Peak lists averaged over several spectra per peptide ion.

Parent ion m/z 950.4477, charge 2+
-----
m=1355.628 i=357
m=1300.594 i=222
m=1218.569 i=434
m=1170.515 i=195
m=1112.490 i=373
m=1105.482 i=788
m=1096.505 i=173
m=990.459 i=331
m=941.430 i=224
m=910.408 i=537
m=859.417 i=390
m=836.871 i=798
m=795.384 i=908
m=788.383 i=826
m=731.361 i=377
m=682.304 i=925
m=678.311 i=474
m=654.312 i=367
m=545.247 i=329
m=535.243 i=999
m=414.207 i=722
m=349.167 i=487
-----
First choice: VQWMHIDMAGPVWSDK (0.99)
PTMs: none | Calculated monoisotopic mass: 1898.8808 Da
Annotation:
-----
m=1355.628 i=357 y12+
m=1300.594 i=222 ?
m=1218.569 i=434 y11+
m=1170.515 i=195 ?
m=1112.490 i=373 b9+
m=1105.482 i=788 y10+
m=1096.505 i=173 ?
m=990.459 i=331 y9+
m=941.430 i=224 precursor-H2O++
m=910.408 i=537 b7+
m=859.417 i=390 y8+
m=836.871 i=798 y14++
m=795.384 i=908 b6+
m=788.383 i=826 y7+
m=731.361 i=377 y6+
m=682.304 i=925 b5+
m=678.311 i=474 y12++
m=654.312 i=367 a5+
m=545.247 i=329 b4+
m=535.243 i=999 y4+
m=414.207 i=722 b3+
m=349.167 i=487 y3+
-----

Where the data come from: The sample was prepared from Zea mays. Fragmentation was carried out by CID.